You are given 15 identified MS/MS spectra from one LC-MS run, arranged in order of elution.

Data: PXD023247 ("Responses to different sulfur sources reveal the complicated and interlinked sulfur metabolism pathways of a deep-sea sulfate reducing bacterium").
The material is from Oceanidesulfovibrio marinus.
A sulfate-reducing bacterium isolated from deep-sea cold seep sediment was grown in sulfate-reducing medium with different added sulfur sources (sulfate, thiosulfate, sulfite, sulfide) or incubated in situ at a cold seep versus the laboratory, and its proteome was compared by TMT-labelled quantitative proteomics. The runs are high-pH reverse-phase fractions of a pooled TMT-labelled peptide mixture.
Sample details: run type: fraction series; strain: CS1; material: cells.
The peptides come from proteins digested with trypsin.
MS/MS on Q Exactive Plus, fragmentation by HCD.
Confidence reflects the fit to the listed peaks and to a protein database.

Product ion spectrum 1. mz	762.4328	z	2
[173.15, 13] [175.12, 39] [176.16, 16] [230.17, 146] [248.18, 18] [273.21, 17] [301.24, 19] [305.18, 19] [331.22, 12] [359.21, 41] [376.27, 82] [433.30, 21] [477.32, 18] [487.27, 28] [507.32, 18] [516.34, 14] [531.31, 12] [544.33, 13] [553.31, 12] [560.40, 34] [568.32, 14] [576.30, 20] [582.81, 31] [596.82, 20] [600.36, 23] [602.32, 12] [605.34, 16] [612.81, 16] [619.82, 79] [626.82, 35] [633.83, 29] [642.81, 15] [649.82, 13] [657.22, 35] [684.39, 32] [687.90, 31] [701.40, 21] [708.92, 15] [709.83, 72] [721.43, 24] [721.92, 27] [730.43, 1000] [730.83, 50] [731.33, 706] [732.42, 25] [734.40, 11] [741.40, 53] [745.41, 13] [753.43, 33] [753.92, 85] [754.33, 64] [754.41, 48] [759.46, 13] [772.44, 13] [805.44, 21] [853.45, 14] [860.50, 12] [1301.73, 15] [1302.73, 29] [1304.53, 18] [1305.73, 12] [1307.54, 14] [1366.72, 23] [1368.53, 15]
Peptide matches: {"(tmt)-EQLTAM(ox)QTK(tmt)": "90%"}
Fragment ions: 376.27 is y_1+; 477.32 is y_2+; 359.21 is b_1+; 487.27 is b_2+; 600.36 is b_3+; 701.40 is b_4+; 772.44 is b_5+; 734.40 is y_4-H2O+; 759.46 is y_5-CH4SO+; 805.44 is y_5-H2O+; 860.50 is y_6-CH4SO+; 331.22 is a_1+; 730.43 is precursor-CH4SO++; 753.43 is precursor-H2O++; 230.17 is intact tag

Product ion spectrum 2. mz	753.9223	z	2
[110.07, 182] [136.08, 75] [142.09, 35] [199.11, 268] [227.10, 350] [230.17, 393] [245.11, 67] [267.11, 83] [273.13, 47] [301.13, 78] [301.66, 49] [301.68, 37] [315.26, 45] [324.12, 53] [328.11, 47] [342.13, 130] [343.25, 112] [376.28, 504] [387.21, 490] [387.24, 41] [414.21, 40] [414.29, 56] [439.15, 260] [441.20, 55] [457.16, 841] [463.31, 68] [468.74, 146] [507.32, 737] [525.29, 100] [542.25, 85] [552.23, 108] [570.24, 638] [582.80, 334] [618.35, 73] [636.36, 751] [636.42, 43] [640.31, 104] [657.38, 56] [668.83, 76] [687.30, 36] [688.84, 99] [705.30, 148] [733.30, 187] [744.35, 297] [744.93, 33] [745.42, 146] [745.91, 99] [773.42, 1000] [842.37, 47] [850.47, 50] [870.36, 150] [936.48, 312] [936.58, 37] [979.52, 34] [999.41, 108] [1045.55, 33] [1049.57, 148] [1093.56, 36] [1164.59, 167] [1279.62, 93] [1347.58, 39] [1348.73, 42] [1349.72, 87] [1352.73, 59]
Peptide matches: {"(tmt)-LANEC(cam)NLSK(tmt)": "90%"}
Fragment ions: 376.28 is y_1+; 463.31 is y_2+; 850.47 is y_5+; 979.52 is y_6+; 1093.56 is y_7+; 1164.59 is y_8+; 582.80 is y_8++; 343.25 is b_1+; 414.29 is b_2+; 657.38 is b_4+; 315.26 is a_1+; 744.93 is precursor-H2O++; 745.42 is precursor-NH3++; 230.17 is intact tag

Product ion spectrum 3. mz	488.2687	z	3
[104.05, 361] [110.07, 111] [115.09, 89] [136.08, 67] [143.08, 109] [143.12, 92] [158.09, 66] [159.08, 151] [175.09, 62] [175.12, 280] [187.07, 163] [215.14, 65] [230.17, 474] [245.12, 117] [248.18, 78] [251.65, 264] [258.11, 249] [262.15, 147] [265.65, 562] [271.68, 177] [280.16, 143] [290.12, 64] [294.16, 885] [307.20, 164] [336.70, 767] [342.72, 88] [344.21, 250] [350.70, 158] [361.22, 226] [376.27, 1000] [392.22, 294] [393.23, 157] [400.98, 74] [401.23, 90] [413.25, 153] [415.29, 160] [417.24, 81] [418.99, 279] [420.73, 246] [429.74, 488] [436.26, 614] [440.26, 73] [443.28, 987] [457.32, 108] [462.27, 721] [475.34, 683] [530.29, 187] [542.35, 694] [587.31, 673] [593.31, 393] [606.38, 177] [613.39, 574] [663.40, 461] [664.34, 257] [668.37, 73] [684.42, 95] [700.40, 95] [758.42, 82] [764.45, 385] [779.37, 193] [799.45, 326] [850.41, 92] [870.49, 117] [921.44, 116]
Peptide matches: {"(tmt)-NVVAADAMTVSR": "99%"}
Fragment ions: 175.12 is y_1+; 262.15 is y_2+; 361.22 is y_3+; 462.27 is y_4+; 593.31 is y_5+; 664.34 is y_6+; 779.37 is y_7+; 850.41 is y_8+; 921.44 is y_9+; 344.21 is b_1+; 443.28 is b_2+; 542.35 is b_3+; 613.39 is b_4+; 684.42 is b_5+; 799.45 is b_6+; 870.49 is b_7+; 158.09 is y_1-NH3+; 245.12 is y_2-NH3+; 415.29 is a_2+; 258.11 is internal-AAD; 104.05 is imm. M; 230.17 is intact tag
Likely co-fragmented peptide: (tmt)-YHGITGMVK(tmt)/3 at m/z 488.62, with 376.27 is y_1+; 475.34 is y_2+; 530.29 is b_2+; 587.31 is b_3+; 606.38 is y_3+; 663.40 is y_4+; 700.40 is b_4+; 764.45 is y_5+

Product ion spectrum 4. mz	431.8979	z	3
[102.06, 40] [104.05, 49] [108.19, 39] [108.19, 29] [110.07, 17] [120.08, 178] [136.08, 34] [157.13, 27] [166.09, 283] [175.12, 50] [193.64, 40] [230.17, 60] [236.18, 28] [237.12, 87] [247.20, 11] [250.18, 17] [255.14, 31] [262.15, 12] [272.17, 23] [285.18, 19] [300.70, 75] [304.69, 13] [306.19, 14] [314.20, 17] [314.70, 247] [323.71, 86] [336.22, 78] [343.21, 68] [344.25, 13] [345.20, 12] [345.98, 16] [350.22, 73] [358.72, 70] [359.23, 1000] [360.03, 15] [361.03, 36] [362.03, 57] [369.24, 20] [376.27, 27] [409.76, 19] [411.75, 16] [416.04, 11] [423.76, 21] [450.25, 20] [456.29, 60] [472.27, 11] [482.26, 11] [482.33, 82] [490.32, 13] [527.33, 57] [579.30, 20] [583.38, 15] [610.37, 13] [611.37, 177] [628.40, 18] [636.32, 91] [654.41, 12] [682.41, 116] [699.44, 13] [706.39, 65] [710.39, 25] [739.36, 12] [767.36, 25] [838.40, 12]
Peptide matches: {"(tmt)-GYEGMAIAPR": "90%"}
Fragment ions: 175.12 is y_1+; 272.17 is y_2+; 343.21 is y_3+; 456.29 is y_4+; 527.33 is y_5+; 450.25 is b_2+; 579.30 is b_3+; 636.32 is b_4+; 767.36 is b_5+; 838.40 is b_6+; 255.14 is y_2-NH3+; 739.36 is a_5+; 102.06 is imm. E; 104.05 is imm. M; 136.08 is imm. Y; 230.17 is intact tag

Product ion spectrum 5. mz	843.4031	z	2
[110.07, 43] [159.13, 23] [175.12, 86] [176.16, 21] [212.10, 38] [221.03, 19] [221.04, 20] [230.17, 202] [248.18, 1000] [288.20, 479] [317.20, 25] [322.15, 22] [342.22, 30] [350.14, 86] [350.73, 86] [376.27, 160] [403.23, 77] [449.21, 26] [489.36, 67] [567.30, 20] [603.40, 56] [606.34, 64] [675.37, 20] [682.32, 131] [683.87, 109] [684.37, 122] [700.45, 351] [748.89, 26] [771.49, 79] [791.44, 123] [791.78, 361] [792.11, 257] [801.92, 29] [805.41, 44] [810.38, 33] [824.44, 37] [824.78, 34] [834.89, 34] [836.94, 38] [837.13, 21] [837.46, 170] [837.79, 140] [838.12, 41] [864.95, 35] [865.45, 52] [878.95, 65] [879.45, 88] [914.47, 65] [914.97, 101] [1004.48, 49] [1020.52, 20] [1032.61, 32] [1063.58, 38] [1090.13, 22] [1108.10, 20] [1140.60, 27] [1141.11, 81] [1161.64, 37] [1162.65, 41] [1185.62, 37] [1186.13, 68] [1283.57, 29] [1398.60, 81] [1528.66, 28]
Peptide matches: {"(tmt)-SSYDQWTADDLR": "99%"}
Fragment ions: 175.12 is y_1+; 288.20 is y_2+; 403.23 is y_3+; 1004.48 is y_8+; 317.20 is b_1+; 567.30 is b_3+; 682.32 is b_4+; 810.38 is b_5+; 1283.57 is b_9+; 1398.60 is b_10+; 834.89 is precursor-NH3++; 230.17 is intact tag

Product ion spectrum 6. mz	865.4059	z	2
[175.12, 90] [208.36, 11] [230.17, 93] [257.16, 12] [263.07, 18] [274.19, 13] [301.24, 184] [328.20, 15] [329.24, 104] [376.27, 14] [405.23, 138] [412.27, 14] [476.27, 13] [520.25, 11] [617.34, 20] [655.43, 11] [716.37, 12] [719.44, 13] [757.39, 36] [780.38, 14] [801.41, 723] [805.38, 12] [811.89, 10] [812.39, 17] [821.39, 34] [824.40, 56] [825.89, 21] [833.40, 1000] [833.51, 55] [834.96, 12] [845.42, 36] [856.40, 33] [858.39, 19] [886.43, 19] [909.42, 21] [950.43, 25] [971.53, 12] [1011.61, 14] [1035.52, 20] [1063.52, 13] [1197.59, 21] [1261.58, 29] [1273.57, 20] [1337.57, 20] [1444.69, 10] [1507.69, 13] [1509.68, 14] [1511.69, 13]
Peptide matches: {"(tmt)-VM(ox)TEDEIM(ox)DMVR": "99%"}
Fragment ions: 175.12 is y_1+; 274.19 is y_2+; 405.23 is y_3+; 520.25 is y_4+; 780.38 is y_6+; 909.42 is y_7+; 329.24 is b_1+; 476.27 is b_2+; 821.39 is b_5+; 950.43 is b_6+; 1063.52 is b_7+; 257.16 is y_2-NH3+; 716.37 is y_6-CH4SO+; 845.42 is y_7-CH4SO+; 1337.57 is y_11-CH4SO+; 412.27 is b_2-CH4SO+; 757.39 is b_5-CH4SO+; 886.43 is b_6-CH4SO+; 1261.58 is b_9-CH4SO+; 301.24 is a_1+; 1035.52 is a_7+; 833.40 is precursor-CH4SO++; 856.40 is precursor-H2O++; 230.17 is intact tag

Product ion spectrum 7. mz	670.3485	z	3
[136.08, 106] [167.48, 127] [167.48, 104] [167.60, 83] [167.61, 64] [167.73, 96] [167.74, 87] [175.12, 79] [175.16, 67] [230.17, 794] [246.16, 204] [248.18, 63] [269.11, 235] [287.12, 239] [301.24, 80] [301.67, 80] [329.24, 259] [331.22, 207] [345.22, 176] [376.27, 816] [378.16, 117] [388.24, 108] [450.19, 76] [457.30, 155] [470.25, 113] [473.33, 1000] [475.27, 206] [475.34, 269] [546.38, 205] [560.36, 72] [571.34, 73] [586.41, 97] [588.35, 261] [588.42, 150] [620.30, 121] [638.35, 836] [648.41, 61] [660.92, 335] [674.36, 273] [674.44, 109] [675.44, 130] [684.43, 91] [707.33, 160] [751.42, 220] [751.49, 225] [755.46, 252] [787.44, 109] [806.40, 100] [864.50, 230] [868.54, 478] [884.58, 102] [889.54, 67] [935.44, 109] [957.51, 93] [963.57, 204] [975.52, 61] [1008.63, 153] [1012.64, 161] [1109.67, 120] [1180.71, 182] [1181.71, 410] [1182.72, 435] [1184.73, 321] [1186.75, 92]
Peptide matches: {"(tmt)-SEIDLSTVEVSSTADAR": "90%"}
Fragment ions: 175.12 is y_1+; 246.16 is y_2+; 620.30 is y_6+; 707.33 is y_7+; 806.40 is y_8+; 935.44 is y_9+; 674.36 is b_4+; 787.44 is b_5+; 975.52 is b_7+; 957.51 is b_7-H2O+; 230.17 is intact tag
Likely co-fragmented peptide: (tmt)-VQGGLAIPK(tmt)/2 at m/z 670.94, with 376.27 is y_1+; 457.30 is b_2+; 473.33 is y_2+; 571.34 is b_4+; 586.41 is y_3+; 684.43 is b_5+; 755.46 is b_6+; 868.54 is b_7+; 884.58 is y_7+; 1012.64 is y_8+

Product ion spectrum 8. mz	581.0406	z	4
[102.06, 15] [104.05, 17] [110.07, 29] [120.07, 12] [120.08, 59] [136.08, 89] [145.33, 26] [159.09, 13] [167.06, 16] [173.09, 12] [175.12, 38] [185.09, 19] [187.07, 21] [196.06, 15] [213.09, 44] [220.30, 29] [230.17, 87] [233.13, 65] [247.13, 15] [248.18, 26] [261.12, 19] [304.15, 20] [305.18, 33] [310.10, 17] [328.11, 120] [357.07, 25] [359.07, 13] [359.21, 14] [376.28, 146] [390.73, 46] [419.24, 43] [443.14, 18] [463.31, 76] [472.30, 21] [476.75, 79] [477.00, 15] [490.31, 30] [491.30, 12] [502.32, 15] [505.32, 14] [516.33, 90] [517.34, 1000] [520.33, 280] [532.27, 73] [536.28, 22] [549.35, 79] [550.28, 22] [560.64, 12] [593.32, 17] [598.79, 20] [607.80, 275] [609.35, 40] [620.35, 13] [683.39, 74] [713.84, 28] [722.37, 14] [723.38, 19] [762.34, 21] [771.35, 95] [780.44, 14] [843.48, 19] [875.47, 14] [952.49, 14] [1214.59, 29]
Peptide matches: {"(tmt)-EIHLDDFDPDDPYGSK(tmt)": "99%"}
Fragment ions: 376.28 is y_1+; 463.31 is y_2+; 520.33 is y_3+; 683.39 is y_4+; 780.44 is y_5+; 390.73 is y_5++; 359.21 is b_1+; 472.30 is b_2+; 609.35 is b_3+; 305.18 is b_3++; 419.24 is b_5++; 952.49 is b_6+; 476.75 is b_6++; 550.28 is b_7++; 1214.59 is b_8+; 607.80 is b_8++; 713.84 is b_10++; 771.35 is b_11++; 502.32 is y_3-H2O+; 598.79 is b_8-H2O++; 762.34 is b_11-H2O++; 185.09 is internal-DP-CO; 213.09 is internal-DP; 233.13 is internal-PY-CO; 261.12 is internal-PY; 328.11 is internal-DPD; 443.14 is internal-DPDD; 102.06 is imm. E; 110.07 is imm. H; 120.08 is imm. F; 136.08 is imm. Y; 230.17 is intact tag

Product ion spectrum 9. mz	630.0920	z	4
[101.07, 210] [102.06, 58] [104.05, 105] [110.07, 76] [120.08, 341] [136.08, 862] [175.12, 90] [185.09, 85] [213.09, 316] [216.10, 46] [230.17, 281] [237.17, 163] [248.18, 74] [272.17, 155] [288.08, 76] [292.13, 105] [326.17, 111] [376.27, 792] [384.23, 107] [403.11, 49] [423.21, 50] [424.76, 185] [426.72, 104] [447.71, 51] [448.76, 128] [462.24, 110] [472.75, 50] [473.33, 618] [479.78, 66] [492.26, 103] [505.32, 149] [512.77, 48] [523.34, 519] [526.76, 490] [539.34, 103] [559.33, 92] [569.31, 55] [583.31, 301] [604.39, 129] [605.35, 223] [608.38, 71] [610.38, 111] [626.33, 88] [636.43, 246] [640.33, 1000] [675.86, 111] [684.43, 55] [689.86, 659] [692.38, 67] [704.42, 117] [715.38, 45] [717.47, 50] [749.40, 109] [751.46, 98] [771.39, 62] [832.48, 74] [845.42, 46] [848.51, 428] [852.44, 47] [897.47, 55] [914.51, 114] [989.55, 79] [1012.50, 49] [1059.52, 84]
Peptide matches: {"(tmt)-DLQEHAEINVYQPDLFK(tmt)": "99%"}
Fragment ions: 376.27 is y_1+; 523.34 is y_2+; 636.43 is y_3+; 751.46 is y_4+; 848.51 is y_5+; 424.76 is y_5++; 715.38 is b_4+; 852.44 is b_5+; 426.72 is b_5++; 462.24 is b_6++; 526.76 is b_7++; 583.31 is b_8++; 640.33 is b_9++; 689.86 is b_10++; 771.39 is b_11++; 479.78 is y_6-H2O++; 569.31 is b_3-NH3+; 185.09 is internal-PD-CO; 213.09 is internal-PD; 292.13 is internal-YQ; 326.17 is internal-PDL; 101.07 is imm. Q; 102.06 is imm. E; 110.07 is imm. H; 120.08 is imm. F; 136.08 is imm. Y; 230.17 is intact tag

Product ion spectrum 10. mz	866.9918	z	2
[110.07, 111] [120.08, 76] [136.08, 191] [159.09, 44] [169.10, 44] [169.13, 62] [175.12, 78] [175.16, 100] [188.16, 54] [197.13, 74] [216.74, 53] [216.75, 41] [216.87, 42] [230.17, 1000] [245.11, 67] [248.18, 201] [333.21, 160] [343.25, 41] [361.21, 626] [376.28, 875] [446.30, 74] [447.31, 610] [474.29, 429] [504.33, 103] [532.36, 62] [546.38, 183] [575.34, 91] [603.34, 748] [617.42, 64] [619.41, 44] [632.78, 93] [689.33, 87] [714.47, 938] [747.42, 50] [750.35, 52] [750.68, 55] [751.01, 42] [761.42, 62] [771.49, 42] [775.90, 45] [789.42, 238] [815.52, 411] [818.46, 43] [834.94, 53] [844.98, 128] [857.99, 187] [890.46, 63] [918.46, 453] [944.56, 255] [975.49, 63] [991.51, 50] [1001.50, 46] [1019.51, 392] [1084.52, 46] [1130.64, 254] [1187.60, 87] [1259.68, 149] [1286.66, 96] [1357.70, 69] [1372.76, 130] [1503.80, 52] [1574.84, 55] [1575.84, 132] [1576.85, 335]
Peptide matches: {"(tmt)-MLEWETPAVAK(tmt)": "99%"}
Fragment ions: 376.28 is y_1+; 447.31 is y_2+; 546.38 is y_3+; 617.42 is y_4+; 714.47 is y_5+; 815.52 is y_6+; 944.56 is y_7+; 1130.64 is y_8+; 1259.68 is y_9+; 1372.76 is y_10+; 361.21 is b_1+; 474.29 is b_2+; 603.34 is b_3+; 789.42 is b_4+; 918.46 is b_5+; 1019.51 is b_6+; 1187.60 is b_8+; 1286.66 is b_9+; 1357.70 is b_10+; 1001.50 is b_6-H2O+; 333.21 is a_1+; 446.30 is a_2+; 575.34 is a_3+; 761.42 is a_4+; 890.46 is a_5+; 991.51 is a_6+; 857.99 is precursor-H2O++; 169.10 is internal-PA; 159.09 is imm. W; 230.17 is intact tag

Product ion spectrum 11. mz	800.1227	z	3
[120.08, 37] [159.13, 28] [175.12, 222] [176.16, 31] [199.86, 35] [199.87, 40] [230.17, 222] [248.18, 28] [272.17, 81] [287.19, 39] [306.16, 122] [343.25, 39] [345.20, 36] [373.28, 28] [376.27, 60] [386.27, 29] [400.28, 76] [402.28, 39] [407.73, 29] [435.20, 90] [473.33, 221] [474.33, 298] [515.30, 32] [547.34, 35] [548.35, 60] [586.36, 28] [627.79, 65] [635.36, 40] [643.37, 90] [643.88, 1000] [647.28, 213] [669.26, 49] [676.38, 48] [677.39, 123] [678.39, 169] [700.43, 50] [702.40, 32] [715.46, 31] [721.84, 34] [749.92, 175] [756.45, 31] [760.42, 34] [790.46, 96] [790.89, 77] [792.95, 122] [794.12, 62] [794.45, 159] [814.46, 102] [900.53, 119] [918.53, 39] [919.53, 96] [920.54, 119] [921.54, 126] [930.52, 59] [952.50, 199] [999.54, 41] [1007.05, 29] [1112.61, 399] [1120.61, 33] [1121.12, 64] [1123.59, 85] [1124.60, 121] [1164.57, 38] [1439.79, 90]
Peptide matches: {"(tmt)-RAELDK(tmt)DPDAIWEILR": "90%"}
Fragment ions: 175.12 is y_1+; 900.53 is y_7+; 1112.61 is y_9+; 792.95 is y_11++; 1007.05 is y_15++; 386.27 is b_1+; 814.46 is b_5+; 407.73 is b_5++; 643.88 is b_7++; 749.92 is b_9++; 999.54 is b_13++; 635.36 is b_7-NH3++; 794.12 is precursor-H2O+++; 794.45 is precursor-NH3+++; 230.17 is intact tag

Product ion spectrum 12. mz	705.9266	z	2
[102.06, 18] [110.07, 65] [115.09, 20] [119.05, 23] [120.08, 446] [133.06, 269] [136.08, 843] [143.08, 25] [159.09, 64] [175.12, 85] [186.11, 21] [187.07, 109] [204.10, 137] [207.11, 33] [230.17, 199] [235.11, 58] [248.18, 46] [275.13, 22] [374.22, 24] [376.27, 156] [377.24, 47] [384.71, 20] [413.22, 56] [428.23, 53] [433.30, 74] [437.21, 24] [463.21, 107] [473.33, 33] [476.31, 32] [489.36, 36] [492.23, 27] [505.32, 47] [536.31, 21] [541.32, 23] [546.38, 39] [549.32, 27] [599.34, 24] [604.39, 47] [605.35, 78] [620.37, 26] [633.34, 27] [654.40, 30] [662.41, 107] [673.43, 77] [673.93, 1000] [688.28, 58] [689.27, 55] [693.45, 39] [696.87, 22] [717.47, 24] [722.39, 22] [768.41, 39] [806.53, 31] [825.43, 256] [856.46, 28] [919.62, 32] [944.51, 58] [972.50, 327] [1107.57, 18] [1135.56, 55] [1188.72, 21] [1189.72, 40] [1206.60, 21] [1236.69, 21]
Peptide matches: {"(tmt)-M(ox)DILFLGK(tmt)": "90%"}
Fragment ions: 376.27 is y_1+; 433.30 is y_2+; 546.38 is y_3+; 693.45 is y_4+; 806.53 is y_5+; 919.62 is y_6+; 492.23 is b_2+; 428.23 is b_2-CH4SO+; 541.32 is b_3-CH4SO+; 654.40 is b_4-CH4SO+; 673.93 is precursor-CH4SO++; 120.08 is imm. F; 230.17 is intact tag

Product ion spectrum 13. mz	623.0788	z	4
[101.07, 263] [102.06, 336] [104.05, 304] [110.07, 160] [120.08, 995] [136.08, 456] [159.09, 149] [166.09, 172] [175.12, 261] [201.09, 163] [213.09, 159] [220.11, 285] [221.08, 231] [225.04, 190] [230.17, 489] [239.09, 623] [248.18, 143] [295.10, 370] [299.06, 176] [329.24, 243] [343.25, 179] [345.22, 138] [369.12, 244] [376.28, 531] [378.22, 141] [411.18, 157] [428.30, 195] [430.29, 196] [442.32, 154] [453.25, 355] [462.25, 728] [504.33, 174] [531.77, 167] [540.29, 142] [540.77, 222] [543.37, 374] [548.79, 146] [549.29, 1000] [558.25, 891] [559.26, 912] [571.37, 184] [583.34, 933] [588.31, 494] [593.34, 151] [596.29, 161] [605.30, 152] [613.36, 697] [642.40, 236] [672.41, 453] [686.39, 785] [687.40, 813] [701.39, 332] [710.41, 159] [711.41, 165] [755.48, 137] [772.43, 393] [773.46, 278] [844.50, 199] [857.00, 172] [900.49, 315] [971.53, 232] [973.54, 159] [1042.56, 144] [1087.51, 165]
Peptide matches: {"(tmt)-ISIETAETMNQAAQALNEVAR": "99%"}
Fragment ions: 175.12 is y_1+; 345.22 is y_3+; 588.31 is y_5+; 701.39 is y_6+; 772.43 is y_7+; 900.49 is y_8+; 971.53 is y_9+; 1042.56 is y_10+; 343.25 is b_1+; 430.29 is b_2+; 543.37 is b_3+; 672.41 is b_4+; 773.46 is b_5+; 844.50 is b_6+; 973.54 is b_7+; 101.07 is imm. Q; 102.06 is imm. E; 104.05 is imm. M; 230.17 is intact tag

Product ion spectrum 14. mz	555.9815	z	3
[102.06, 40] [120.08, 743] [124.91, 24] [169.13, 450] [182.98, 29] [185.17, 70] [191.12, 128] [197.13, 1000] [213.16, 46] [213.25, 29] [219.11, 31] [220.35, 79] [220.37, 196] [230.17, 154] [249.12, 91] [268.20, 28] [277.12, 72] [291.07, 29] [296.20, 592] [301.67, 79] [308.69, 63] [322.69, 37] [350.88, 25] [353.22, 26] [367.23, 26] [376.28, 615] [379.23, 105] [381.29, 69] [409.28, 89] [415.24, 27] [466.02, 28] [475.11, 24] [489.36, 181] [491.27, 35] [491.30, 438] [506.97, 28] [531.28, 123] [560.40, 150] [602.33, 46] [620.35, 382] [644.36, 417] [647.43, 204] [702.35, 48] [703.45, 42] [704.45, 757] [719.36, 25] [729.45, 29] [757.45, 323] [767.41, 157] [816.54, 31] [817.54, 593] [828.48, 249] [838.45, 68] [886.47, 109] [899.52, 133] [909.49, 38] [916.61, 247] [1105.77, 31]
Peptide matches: {"(tmt)-DWLLAAFEDK(tmt)": "99%"}
Fragment ions: 376.28 is y_1+; 491.30 is y_2+; 620.35 is y_3+; 767.41 is y_4+; 838.45 is y_5+; 909.49 is y_6+; 379.23 is y_8+++; 531.28 is b_2+; 644.36 is b_3+; 757.45 is b_4+; 828.48 is b_5+; 899.52 is b_6+; 602.33 is y_3-H2O+; 301.67 is y_3-H2O++; 729.45 is a_4+; 102.06 is imm. E; 120.08 is imm. F; 230.17 is intact tag

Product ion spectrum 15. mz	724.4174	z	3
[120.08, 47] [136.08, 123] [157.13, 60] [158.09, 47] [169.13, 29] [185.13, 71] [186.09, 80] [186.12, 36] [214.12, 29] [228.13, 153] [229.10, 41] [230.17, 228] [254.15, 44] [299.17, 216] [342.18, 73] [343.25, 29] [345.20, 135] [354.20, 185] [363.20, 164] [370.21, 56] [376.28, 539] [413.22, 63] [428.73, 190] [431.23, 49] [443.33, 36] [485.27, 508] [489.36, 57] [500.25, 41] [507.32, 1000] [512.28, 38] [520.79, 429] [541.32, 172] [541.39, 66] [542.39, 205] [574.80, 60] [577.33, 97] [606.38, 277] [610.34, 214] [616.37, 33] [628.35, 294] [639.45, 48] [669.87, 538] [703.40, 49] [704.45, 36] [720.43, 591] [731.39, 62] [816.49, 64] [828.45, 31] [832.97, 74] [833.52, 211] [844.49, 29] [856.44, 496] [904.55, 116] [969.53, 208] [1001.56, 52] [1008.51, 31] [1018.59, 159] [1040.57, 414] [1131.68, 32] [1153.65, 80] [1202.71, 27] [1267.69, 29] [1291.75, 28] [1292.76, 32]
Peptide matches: {"(tmt)-DPVSPMLAINALNVMK(tmt)": "99%"}
Fragment ions: 376.28 is y_1+; 507.32 is y_2+; 606.38 is y_3+; 720.43 is y_4+; 833.52 is y_5+; 904.55 is y_6+; 1018.59 is y_7+; 1131.68 is y_8+; 1202.71 is y_9+; 345.20 is b_1+; 541.32 is b_3+; 628.35 is b_4+; 856.44 is b_6+; 969.53 is b_7+; 1040.57 is b_8+; 1153.65 is b_9+; 1267.69 is b_10+; 703.40 is y_4-NH3+; 816.49 is y_5-NH3+; 1001.56 is y_7-NH3+; 610.34 is b_4-H2O+; 828.45 is a_6+; 157.13 is internal-LA-CO; 158.09 is internal-NA-CO; 185.13 is internal-LA; 186.09 is internal-NA; 186.12 is internal-NV-CO; 214.12 is internal-NV; 228.13 is internal-IN; 229.10 is internal-PM; 299.17 is internal-AIN; 342.18 is internal-PML; 370.21 is internal-AINA; 413.22 is internal-PMLA; 230.17 is intact tag